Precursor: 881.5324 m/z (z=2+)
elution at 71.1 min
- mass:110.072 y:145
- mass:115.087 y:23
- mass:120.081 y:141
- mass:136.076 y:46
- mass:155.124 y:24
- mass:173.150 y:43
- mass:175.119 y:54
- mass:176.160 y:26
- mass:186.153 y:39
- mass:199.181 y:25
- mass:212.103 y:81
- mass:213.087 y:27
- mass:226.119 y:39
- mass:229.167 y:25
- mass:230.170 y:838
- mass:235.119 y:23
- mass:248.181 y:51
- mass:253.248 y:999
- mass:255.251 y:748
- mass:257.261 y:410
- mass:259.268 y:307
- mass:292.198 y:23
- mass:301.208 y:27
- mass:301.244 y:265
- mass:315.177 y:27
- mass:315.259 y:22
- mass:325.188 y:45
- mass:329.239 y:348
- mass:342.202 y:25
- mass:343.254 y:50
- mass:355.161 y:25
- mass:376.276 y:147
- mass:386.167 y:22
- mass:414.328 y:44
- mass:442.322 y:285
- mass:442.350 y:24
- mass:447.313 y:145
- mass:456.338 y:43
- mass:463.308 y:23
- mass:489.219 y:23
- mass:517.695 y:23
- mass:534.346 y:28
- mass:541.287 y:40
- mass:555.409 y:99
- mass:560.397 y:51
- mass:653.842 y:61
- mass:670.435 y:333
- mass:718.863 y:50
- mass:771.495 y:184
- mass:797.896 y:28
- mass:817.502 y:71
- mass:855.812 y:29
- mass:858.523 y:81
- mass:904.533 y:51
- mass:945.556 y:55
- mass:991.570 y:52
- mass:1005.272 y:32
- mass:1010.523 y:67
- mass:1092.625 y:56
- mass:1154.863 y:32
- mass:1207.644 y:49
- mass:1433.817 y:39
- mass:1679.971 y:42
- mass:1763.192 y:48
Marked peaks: y1 +K(tmt) (376.28), y2 +A (447.31), y3 +I (560.40), y5 +PN (771.50), y6 +S (858.52), y7 +S (945.56), y8 +F (1092.63), y9 +D (1207.64), y11 +LI (1433.82), b1 +(tmt)-V (329.24), b2 +L (442.32), b3 +I (555.41), b4 +D (670.44), b5 +F (817.50), b6 +S (904.53), b7 +S (991.57), a1 (301.24), a2 (414.33), PNI internal (325.19), LID internal (342.20), SSPN internal (386.17), F immonium (120.08), intact tag (230.17)
Proposed sequence: (tmt)-VLIDFSSPNIAK(tmt)
Confidence: almost certain
Modifications: a TMT 6/10/11-plex tag on the N-terminus and a TMT 6/10/11-plex tag on K12
Mass error: +3.4 ppm
Protein: arginine--tRNA ligase (KIW84_030766, A0A9D5AWN3)
Organism: Pisum sativum
Neutral mass: 1761.050 Da

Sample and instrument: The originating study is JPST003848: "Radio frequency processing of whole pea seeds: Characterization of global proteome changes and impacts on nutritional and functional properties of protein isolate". Species sampled: Lathyrus oleraceus subsp. oleraceus. Sample conditions: material: seed protein isolate. Digestion protease: trypsin. Spectra from Q Exactive.